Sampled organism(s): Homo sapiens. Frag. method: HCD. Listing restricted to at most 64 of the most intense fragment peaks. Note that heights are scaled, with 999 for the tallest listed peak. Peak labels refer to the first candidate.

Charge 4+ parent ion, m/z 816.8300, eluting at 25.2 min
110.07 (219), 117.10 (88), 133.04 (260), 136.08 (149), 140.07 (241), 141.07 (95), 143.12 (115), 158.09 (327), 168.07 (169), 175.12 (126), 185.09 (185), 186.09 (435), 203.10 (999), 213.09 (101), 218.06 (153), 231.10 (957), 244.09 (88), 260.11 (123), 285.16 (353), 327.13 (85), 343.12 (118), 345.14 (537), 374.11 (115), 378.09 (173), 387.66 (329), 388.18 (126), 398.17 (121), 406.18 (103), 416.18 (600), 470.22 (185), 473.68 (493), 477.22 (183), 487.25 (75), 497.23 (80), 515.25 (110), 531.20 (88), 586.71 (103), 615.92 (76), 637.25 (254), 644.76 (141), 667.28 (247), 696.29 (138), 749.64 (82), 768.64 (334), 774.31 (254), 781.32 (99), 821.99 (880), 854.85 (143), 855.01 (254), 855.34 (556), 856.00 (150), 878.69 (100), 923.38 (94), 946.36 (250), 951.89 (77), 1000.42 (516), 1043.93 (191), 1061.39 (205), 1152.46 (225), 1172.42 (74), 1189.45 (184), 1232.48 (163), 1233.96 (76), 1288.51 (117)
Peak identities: y1 at 175.12, y3 at 406.18, y4 at 477.22, y5 at 637.25, y6 at 774.31, y6++ at 387.66, y8 at 946.36, y8++ at 473.68, y9 at 1061.39, y9++ at 531.20, y10 at 1189.45, y11 at 1288.51, y11++ at 644.76, y13++ at 781.32, y14++ at 854.85, y15++ at 923.38, y15+++ at 615.92, y16++ at 951.89, y17++ at 1000.42, y17+++ at 667.28, y18++ at 1043.93, y18+++ at 696.29, y19+++ at 749.64, y20++ at 1152.46, y20+++ at 768.64, y21++ at 1232.48, y21+++ at 821.99, y22+++ at 855.01, y23+++ at 878.69, y1-NH3 at 158.09, y10-NH3 at 1172.42, y10-NH3++ at 586.71, b3-NH3++ at 186.09, int SP at 185.09, int TE-CO at 203.10, int TE-H2O at 213.09, int C[Carbamidomethyl]G at 218.06, int TE at 231.10, int EN at 244.09, int VC[Carbamidomethyl] at 260.11, int NAV at 285.16, int TEN-H2O at 327.13, int TEN at 345.14, int C[Carbamidomethyl]GC[Carbamidomethyl] at 378.09, int TENA at 416.18, immonium H at 110.07, immonium C(cam) at 133.04, y22+++ isotope at 855.34
Proposed peptides:
* [Carbamyl]-SRTENAVC[Carbamidomethyl]GC[Carbamidomethyl]SPGHFC[Carbamidomethyl]IVQDGDHC[Carbamidomethyl]AAC[Carbamidomethyl]R | 90%
Mods: carbamylation on the N-terminus, carbamidomethylation on C8, carbamidomethylation on C10, carbamidomethylation on C16, carbamidomethylation on C24 and carbamidomethylation on C27
Calculated monoisotopic mass: 3263.3172 Da
Precursor error: -8.0 ppm
Share of listed intensity explained: 86%
Cleavages seen: 20 of 27
Source protein: Tumor necrosis factor receptor superfamily member 14 (TNFRSF14, Q92956)
Position in protein: 112-139
Order taken from the database: S1-N5, C16-I17, G21-D22, A26-C27